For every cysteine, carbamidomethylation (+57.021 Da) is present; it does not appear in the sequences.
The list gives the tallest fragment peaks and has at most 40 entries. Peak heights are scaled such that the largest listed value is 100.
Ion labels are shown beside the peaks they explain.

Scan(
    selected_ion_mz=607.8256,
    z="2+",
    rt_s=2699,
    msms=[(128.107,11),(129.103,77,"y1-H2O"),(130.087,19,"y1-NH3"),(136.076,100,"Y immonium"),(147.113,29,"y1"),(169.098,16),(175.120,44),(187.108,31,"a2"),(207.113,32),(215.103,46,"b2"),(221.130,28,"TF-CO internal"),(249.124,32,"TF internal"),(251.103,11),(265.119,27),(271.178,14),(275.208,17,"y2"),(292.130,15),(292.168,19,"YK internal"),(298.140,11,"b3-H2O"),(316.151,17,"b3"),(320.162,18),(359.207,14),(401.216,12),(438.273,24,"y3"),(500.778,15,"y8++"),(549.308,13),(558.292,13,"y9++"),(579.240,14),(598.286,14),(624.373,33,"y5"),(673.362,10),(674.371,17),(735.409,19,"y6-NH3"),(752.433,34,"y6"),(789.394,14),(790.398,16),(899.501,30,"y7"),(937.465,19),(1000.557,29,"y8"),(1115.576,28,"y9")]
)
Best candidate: VDTFQSVYKK (confidence 0.99)
PTMs: none
Molecular formula: C56H87N13O17
Calculated monoisotopic mass: 1213.6343 Da
Error: +1.9 ppm
Matched intensity: 66%
Backbone bonds with an ion: 8 of 9
Observed mass: 1213.637 Da
Order taken from the database: S6-V7

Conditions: The sample analysed here came from Bombyx mori. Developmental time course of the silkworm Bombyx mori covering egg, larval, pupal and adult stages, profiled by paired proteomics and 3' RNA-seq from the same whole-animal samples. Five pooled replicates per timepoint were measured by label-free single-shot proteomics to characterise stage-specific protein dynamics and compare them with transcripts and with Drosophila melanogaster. Conditions of this sample: material: whole animal; time: pupa, day 3 post-pupation; stage: pupa. Proteins were cut into peptides with trypsin. Setup: Orbitrap Exploris 480, HCD.